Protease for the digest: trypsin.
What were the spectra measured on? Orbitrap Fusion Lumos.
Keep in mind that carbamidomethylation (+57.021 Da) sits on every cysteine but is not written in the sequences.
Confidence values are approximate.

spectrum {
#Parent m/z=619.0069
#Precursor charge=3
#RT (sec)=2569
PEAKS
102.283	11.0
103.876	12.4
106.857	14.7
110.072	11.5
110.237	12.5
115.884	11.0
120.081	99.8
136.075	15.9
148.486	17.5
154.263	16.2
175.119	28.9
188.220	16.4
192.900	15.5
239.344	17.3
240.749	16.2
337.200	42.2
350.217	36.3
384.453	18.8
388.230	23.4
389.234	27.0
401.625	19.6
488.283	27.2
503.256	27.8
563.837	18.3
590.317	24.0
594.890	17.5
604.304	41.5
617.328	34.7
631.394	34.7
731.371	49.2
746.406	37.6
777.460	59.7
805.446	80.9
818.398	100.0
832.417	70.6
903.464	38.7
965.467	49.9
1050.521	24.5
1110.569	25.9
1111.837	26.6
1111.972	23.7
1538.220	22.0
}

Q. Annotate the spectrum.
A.
ion	m/z
y(1)+ +R	175.119
y(4)+ +ELA	488.283
y(5)+ +E	617.328
y(6)+ +N	731.371
y(7)+ +S	818.398
y(8)+ +F	965.467
b(3)+ +IVH	350.217
b(7)+	777.460
b(7)++	389.234
b(6)-H2O+	631.394
immonium H	110.072
immonium F	120.081

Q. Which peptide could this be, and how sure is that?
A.
- IVHISVQLFSNEELAR (confidence 99%)